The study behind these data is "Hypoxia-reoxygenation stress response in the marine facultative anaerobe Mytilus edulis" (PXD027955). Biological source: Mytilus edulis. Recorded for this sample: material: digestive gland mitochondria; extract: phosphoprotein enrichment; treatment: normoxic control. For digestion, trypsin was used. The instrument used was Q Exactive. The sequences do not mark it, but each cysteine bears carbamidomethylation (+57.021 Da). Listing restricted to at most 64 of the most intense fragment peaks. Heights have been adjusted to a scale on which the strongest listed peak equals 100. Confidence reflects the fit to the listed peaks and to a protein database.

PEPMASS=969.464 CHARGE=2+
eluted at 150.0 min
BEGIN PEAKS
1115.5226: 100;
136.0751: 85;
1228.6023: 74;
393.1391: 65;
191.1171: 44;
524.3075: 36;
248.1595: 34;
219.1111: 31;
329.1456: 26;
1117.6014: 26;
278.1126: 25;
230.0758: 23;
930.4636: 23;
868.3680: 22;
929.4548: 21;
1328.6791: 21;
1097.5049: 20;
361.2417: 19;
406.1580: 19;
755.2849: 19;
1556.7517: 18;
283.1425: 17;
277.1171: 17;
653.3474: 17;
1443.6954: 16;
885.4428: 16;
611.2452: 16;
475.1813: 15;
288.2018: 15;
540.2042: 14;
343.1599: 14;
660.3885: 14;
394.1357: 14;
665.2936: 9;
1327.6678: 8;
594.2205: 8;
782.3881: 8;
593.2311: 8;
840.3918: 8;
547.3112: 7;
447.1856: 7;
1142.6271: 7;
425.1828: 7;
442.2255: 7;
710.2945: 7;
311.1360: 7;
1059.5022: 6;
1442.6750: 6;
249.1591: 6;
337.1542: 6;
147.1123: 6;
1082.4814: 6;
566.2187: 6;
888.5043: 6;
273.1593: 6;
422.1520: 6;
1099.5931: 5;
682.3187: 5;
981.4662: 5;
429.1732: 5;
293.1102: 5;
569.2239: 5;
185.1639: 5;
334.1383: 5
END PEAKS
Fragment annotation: [(147.1123, "y(1) +K"), (248.1595, "y(2) +T"), (361.2417, "y(3) +I"), (524.3075, "y(4) +Y"), (653.3474, "y(5) +E"), (782.3881, "y(6) +E"), (929.4548, "y(7) +F"), (1115.5226, "y(9) +GE"), (1228.6023, "y(10) +L"), (1327.6678, "y(11) +V"), (1556.7517, "y(13) +ND"), (219.1111, "b(2) +AF"), (611.2452, "b(5) +YND"), (1097.5049, "y(9)-H2O"), (593.2311, "b(5)-H2O"), (594.2205, "b(5)-NH3"), (191.1171, "a(2)"), (230.0758, "internal ND"), (277.1171, "internal EF"), (278.1126, "internal YN"), (283.1425, "internal FY-CO"), (293.1102, "internal EY"), (311.1360, "internal FY"), (329.1456, "internal NDV"), (334.1383, "internal GEF"), (393.1391, "internal YND"), (406.1580, "internal EFE"), (422.1520, "internal EEY"), (425.1828, "internal FYN"), (442.2255, "internal NDVL"), (540.2042, "internal FYND"), (569.2239, "internal FEEY"), (136.0751, "Y immonium"), (930.4636, "y(7) 13C")]
Ranking:
* AFYNDVLGEFEEYITK - 99%
Elemental formula: C91H128N18O29; Intensity explained: 72%; Backbone bonds with an ion: 12 of 15; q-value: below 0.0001; Protein's organism: Mytilus edulis; Precursor neutral mass: 1936.913 Da